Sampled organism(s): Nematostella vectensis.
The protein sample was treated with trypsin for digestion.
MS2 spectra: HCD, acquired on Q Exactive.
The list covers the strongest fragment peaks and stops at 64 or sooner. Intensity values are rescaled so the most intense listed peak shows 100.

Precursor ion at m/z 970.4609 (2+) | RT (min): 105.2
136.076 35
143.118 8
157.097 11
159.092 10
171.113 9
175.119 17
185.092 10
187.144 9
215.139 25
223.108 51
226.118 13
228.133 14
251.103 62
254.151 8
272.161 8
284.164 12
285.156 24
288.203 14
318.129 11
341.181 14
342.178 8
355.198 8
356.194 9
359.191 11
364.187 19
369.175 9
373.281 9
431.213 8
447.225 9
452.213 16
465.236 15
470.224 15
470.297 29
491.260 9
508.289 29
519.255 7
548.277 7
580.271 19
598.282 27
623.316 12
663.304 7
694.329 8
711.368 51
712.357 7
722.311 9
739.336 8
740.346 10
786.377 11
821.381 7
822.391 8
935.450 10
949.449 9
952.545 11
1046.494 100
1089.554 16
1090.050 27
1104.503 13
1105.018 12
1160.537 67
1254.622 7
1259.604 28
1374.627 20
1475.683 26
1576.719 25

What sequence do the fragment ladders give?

Precursor at m/z 970.4609 and 2+, hence neutral mass 1938.907 Da.

The y ions, taken from the C-terminus, build up from water plus a proton (19.018):
y1 175.119: +156.101 = R
y? 508.289: +333.170 = a gap, left open
y? 623.316: +115.027 = D
y? 786.377: +163.061 = Y
y? 949.449: +163.072 = Y
y? 1046.494: +97.045 = P
y? 1160.537: +114.043 = N
y? 1259.604: +99.067 = V
y? 1374.627: +115.023 = D
y? 1475.683: +101.056 = T
y? 1576.719: +101.036 = T
Step from the last y ion to MH+: 363.20 = a gap, left open

b series, read from the N-terminus, beginning at a proton (1.007):
b2 251.103: +250.096 = perhaps S + Y (order unknown)
b3 364.187: +113.084 = L/I
b4 465.236: +101.049 = T

What the steps support is <250.096>LTTDVNPYYD<333.170>R; they leave the rest open. Leu and Ile weigh the same, so both are written L.

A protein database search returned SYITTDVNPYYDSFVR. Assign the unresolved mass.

SY weighs 250.095, for the gap of 250.096.
SFV weighs 333.169, for the gap of 333.170.
The whole peptide comes to 1938.900 Da, against 1938.907 measured.

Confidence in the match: 0.99
Fragment assignments: 175.119 is y(1) | 508.289 is y(4) | 623.316 is y(5) | 786.377 is y(6) | 949.449 is y(7) | 1046.494 is y(8) | 1160.537 is y(9) | 1259.604 is y(10) | 1374.627 is y(11) | 1475.683 is y(12) | 1576.719 is y(13) | 251.103 is b(2) | 364.187 is b(3) | 465.236 is b(4) | 491.260 is y(4)-NH3 | 447.225 is b(4)-H2O | 548.277 is b(5)-H2O | 663.304 is b(6)-H2O | 223.108 is a(2) | 187.144 is int. IT-CO | 215.139 is int. IT | 318.129 is int. TTD | 431.213 is int. ITTD | 136.076 is Imm-Y